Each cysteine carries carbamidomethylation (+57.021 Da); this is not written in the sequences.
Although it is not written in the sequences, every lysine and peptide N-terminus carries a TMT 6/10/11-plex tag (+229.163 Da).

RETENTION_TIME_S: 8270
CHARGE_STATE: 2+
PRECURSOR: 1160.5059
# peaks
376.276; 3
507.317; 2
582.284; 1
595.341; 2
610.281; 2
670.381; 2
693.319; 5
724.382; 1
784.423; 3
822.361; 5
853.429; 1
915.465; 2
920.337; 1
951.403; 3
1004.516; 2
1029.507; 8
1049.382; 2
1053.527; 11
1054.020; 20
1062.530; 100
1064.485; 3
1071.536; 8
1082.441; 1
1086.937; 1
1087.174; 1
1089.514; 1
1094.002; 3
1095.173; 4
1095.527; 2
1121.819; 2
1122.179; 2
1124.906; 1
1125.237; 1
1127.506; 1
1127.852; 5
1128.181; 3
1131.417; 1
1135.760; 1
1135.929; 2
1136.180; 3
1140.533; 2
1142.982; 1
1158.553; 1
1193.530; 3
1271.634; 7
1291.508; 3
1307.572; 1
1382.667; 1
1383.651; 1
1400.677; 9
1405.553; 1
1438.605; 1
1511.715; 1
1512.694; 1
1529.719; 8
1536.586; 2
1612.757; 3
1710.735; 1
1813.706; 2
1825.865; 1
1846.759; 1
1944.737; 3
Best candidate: S[Phospho]NVT[Phospho]EELENMNYMK (prob. 0.99)
Modifications: phosphorylation on S1 and phosphorylation on T4 | Formula: C86[13C]8H154N20[15N]2O37P2S2 | Precursor error: +0.1 ppm | Matched intensity: 35% | Cleavages seen: 11 of 13 | Protein: Myosin E, putative (PF3D7_0613900, C6KSY1) | Position in protein: 1522-1535 | Species: Plasmodium falciparum
Peak assignments:
y1 376.276
y2 507.317
y3 670.381
y4 784.423
y5 915.465
y6 1029.507
y7 1158.553
y8 1271.634
y9 1400.677
y10 1529.719
y11 1710.735
b3 610.281
b5 920.337
b6 1049.382
b8 1291.508
b9 1405.553
b10 1536.586
b12 1813.706
b13 1944.737
y7-H2O 1140.533
y9-H2O 1382.667
y9-NH3 1383.651
y10-H2O 1511.715
y10-NH3 1512.694
y11-H3PO4 1612.757
y13-H3PO4 1825.865
b4-H3PO4 693.319
b5-H3PO4 822.361
b6-H3PO4 951.403
b7-H3PO4 1064.485
b8-H3PO4 1193.530
b9-H3PO4 1307.572
b10-H3PO4 1438.605
b13-H3PO4 1846.759
a3 582.284

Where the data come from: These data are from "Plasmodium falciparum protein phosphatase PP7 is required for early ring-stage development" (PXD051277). Sample species: Plasmodium falciparum 3D7. The sample: strain: 3D7 DiCre PP7-HA:loxP; material: schizonts (saponin-lysed parasite pellet); medium: RPMI 1640 with Albumax II in human erythrocytes; extract: SMOAC phosphopeptide enrichment, basic reversed-phase fractionation; tmt channels: vehicle (DMSO) vs rapamycin-induced PP7 disruption, 5 each; fraction: fraction 4. The peptides come from proteins digested with trypsin. Fragmentation: CID; instrument: Orbitrap Eclipse.